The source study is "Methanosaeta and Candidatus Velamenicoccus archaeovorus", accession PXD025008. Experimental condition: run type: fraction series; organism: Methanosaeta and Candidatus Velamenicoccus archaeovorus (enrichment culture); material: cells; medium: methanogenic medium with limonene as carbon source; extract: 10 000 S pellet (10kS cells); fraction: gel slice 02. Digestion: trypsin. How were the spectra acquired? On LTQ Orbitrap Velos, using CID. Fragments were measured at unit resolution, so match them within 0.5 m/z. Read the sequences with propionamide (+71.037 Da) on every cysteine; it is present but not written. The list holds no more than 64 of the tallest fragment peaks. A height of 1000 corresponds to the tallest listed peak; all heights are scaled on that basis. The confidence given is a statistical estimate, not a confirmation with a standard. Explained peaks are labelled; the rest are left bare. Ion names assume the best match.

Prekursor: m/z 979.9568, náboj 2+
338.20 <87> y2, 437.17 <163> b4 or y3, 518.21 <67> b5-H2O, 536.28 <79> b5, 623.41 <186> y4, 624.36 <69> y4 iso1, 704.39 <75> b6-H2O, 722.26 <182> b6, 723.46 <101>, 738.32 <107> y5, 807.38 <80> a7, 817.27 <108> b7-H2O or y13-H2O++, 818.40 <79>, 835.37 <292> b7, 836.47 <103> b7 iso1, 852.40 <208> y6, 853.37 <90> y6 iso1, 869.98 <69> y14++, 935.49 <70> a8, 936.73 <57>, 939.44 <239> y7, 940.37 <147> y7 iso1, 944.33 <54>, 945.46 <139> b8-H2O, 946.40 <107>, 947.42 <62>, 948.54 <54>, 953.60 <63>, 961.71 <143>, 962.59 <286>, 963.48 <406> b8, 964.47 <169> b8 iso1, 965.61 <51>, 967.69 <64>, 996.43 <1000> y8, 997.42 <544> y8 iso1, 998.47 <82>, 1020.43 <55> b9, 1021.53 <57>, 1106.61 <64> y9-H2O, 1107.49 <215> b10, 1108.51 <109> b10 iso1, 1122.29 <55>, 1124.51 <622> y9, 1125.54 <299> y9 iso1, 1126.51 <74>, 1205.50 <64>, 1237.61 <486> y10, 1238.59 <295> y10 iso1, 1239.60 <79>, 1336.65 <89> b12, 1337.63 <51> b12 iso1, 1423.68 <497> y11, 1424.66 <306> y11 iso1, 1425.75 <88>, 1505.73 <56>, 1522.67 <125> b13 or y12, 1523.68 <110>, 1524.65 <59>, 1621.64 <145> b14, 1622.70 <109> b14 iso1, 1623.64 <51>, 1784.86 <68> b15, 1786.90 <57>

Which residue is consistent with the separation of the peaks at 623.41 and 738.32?
That is a gap of 114.91, so it matches aspartate (D) (residue mass 115.03).

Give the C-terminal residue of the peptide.
The residue is arginine (R).

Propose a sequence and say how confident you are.
GYSEVWLQGSNDWVYR (near certain)

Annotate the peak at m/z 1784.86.
The ion observed at m/z 1784.86 is b15. It represents the first 15 residues (GYSEVWLQGSNDWVY), charge 1+.

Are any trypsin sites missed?
Zero.

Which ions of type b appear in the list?
b5, b6, b7, b8, b9, b10, b12, b14 and b15.

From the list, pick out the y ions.
y2, y4, y5, y6, y7, y8, y9, y10, y11 and y14.